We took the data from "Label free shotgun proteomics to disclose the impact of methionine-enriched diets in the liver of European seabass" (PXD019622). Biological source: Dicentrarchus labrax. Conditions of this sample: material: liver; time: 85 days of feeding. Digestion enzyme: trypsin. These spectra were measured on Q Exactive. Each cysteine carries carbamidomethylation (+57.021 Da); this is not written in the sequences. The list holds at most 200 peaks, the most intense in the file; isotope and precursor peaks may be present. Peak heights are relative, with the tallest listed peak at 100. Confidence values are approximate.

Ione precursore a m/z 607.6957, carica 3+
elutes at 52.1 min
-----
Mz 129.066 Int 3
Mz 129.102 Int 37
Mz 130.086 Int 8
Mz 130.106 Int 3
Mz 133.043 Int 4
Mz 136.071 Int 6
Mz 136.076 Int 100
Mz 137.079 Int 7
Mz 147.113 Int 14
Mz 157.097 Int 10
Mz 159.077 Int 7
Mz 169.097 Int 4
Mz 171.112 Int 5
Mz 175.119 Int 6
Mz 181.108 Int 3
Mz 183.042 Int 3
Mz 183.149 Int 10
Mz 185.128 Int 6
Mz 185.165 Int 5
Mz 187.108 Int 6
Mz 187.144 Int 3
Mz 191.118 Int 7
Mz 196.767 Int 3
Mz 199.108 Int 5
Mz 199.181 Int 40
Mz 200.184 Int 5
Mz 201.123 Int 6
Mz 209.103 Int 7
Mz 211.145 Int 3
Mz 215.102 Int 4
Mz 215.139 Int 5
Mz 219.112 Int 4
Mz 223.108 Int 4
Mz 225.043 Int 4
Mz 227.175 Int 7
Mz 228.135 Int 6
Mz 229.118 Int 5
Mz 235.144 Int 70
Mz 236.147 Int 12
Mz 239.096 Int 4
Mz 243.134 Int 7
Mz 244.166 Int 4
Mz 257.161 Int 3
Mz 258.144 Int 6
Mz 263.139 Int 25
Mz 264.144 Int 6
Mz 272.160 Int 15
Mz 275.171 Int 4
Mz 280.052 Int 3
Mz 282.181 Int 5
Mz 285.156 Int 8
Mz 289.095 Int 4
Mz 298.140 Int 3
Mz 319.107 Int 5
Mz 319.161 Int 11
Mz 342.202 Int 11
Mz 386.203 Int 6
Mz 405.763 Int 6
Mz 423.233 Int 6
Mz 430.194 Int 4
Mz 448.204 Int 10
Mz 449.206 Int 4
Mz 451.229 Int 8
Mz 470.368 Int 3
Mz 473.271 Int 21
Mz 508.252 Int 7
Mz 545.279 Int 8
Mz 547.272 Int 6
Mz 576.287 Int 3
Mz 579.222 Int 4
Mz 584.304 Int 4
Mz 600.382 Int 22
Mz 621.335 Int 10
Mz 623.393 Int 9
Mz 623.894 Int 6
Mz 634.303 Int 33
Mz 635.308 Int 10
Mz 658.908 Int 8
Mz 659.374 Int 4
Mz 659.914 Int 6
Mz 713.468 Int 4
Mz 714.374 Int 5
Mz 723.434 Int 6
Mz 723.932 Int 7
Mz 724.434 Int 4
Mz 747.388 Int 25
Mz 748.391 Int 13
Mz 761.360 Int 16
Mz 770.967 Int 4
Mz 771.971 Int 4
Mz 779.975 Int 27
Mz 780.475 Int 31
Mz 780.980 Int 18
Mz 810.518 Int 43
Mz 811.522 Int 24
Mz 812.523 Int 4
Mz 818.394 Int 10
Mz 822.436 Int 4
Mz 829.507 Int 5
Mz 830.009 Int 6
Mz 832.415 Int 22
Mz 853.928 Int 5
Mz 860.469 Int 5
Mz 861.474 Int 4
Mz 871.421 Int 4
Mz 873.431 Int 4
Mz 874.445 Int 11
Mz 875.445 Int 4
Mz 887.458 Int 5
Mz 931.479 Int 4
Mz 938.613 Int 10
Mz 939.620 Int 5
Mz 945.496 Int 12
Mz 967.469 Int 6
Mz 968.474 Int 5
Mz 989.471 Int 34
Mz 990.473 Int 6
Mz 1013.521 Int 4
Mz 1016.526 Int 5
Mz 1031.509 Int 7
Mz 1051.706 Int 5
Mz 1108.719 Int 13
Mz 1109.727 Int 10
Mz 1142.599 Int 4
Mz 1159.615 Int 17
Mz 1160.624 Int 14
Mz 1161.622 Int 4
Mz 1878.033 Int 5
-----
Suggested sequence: YVLEAHGLKPISLRPK
ID confidence: 0.99
Modifications: none; Formula: C85H141N23O21; Calculated mass: 1820.0672 Da; Matched intensity: 46%; Bond coverage: 13 of 15; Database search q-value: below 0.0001; Protein: Histidine ammonia-lyase (hal, A0A8C4IDN4); Protein's organism: Dicentrarchus labrax; Precursor neutral mass: 1820.065 Da; Residues whose order the peaks leave open: S12-R14
Ion assignments: 129.102: y1-H2O; 130.086: y1-NH3; 130.106: y1-H2O 13C; 136.076: imm(Y); 137.079: imm(Y) 13C; 147.113: y1; 235.144: a2; 236.147: a2 13C; 244.166: y2; 263.139: b2; 264.144: b2 13C; 342.202: int(VLE); 405.763: y7++; 451.229: int(LEAH); 600.382: y5; 623.393: y11++; 623.894: y11++ 13C; 658.908: y12++; 713.468: y6; 723.434: y13++; 723.932: y13++ 13C; 724.434: y13++ 13C2; 770.967: y14-H2O++; 779.975: y14++; 780.475: y14++ 13C; 780.980: y14++ 13C2; 810.518: y7; 811.522: y7 13C; 812.523: y7 13C2; 829.507: y15++; 830.009: y15++ 13C; 938.613: y8; 939.620: y8 13C; 1051.706: y9; 1108.719: y10; 1109.727: y10 13C